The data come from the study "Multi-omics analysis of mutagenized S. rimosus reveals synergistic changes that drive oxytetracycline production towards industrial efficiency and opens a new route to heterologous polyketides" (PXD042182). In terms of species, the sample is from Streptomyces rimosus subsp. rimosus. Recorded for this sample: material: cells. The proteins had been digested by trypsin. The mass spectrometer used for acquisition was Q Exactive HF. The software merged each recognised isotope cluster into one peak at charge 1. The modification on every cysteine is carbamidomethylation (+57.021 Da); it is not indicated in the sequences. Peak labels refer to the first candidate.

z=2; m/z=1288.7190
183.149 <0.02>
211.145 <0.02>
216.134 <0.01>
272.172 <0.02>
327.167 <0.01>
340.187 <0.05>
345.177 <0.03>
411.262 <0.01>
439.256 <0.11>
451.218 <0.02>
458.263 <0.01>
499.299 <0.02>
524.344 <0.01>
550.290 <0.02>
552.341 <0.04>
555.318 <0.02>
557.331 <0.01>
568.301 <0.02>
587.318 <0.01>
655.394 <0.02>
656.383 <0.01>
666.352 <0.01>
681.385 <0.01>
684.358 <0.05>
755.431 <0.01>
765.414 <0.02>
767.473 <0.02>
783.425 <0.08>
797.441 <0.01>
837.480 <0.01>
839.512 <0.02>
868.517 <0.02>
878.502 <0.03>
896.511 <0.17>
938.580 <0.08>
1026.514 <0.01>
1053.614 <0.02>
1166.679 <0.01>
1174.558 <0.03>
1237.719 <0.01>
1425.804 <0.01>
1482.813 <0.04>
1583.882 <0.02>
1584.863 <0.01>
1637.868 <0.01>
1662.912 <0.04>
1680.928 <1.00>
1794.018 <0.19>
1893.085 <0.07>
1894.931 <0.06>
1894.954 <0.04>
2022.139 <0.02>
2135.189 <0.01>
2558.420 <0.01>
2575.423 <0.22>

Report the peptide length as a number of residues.
Residue count: 26.

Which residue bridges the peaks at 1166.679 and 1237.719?
Gap 71.040: alanine (A), residue mass 71.037.

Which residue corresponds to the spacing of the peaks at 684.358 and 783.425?
Measured gap 99.067 versus residue mass 99.068: a match to valine (V).

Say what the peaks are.
272.172 is y2 | 499.299 is y5 | 655.394 is y7 | 839.512 is y9 | 938.580 is y10 | 1053.614 is y11 | 1166.679 is y12 | 1237.719 is y13 | 1425.804 is y15 | 1482.813 is y16 | 1583.882 is y17 | 1680.928 is y18 | 1794.018 is y19 | 1893.085 is y20 | 2022.139 is y21 | 216.134 is b2 | 345.177 is b3 | 555.318 is b5 | 684.358 is b6 | 783.425 is b7 | 896.511 is b8 | 2135.189 is b22 | 1662.912 is y18-H2O | 327.167 is b3-H2O | 666.352 is b6-H2O | 765.414 is b7-H2O | 878.502 is b8-H2O | 755.431 is a7 | 868.517 is a8 | 183.149 is internal-PI-CO | 211.145 is internal-PI | 340.187 is internal-EPI | 411.262 is internal-VIPT | 439.256 is internal-PIEV | 552.341 is internal-PIEVI

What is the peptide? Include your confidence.
1) SKEPIEVIPTGSTALDVALGVGGIPR (99%)

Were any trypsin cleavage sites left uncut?
Yes: after K2 (1 in all).

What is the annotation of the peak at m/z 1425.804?
The ion y15 gives the peak at m/z 1425.804; it corresponds to the last 15 residues (STALDVALGVGGIPR), charge 1+.